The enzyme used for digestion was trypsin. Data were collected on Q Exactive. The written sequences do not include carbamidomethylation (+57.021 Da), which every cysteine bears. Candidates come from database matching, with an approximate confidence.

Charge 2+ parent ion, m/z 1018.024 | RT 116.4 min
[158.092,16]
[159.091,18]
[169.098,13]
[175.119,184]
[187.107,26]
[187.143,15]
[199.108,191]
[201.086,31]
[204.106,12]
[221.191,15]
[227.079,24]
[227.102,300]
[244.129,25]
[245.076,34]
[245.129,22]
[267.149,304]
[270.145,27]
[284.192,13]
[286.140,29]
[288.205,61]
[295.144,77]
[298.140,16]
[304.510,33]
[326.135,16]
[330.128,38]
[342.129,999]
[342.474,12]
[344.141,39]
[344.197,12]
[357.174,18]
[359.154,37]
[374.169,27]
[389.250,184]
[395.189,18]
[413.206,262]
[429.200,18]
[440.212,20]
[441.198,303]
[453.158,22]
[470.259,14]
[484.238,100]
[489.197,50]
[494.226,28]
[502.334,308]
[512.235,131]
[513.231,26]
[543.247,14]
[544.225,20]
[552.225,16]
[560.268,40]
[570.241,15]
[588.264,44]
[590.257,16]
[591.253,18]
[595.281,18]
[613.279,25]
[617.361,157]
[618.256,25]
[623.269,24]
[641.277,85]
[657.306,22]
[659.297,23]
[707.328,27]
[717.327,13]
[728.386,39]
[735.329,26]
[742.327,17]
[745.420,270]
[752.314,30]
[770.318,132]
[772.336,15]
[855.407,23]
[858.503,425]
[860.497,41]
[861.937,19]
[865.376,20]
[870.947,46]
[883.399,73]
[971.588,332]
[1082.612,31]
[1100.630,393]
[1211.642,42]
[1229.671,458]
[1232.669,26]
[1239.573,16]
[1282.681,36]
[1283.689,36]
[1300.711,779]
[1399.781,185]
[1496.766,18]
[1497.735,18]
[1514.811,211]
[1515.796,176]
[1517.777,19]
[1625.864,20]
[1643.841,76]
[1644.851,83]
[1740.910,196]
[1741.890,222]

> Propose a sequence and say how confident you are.
FFPEDVAEEIIQDITLR, very strong

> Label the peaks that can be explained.
int PED = 342.129; y11 = 1300.711; y10 = 1229.671; y7 = 858.503; y9 = 1100.630; y8 = 971.588; y4 = 502.334; a2 = 267.149; int PEDV = 441.198; int PE = 227.102; y6 = 745.420; y13 = 1514.811; y15 = 1740.910; int PE-CO = 199.108; y12 = 1399.781; y1 = 175.119; y3 = 389.250; y5 = 617.361; int PEDVA = 512.235; int PEDVAE = 641.277; y14 isotope = 1644.851; b2 = 295.144; y14 = 1643.841; y2 = 288.205; int FPED = 489.197; y15++ = 870.947; y6-NH3 = 728.386; int AEE = 330.128; y11-NH3 = 1283.689; int ED = 245.076; int AE = 201.086; y9-H2O = 1082.612; int DVA = 286.140; int FPE = 374.169; b6 = 735.329; b5-H2O = 618.256; int FP = 245.129; int IQD = 357.174; int VAEE = 429.200; y1-NH3 = 158.092; int IIQD = 470.259; b6-H2O = 717.327

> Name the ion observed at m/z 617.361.
Peak m/z 617.361 -> y5: the last 5 residues (DITLR), charge 1+.

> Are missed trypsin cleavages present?
None.

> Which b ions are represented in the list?
b2 and b6.

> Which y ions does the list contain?
y1, y2, y3, y4, y5, y6, y7, y8, y9, y10, y11, y12, y13, y14 and y15.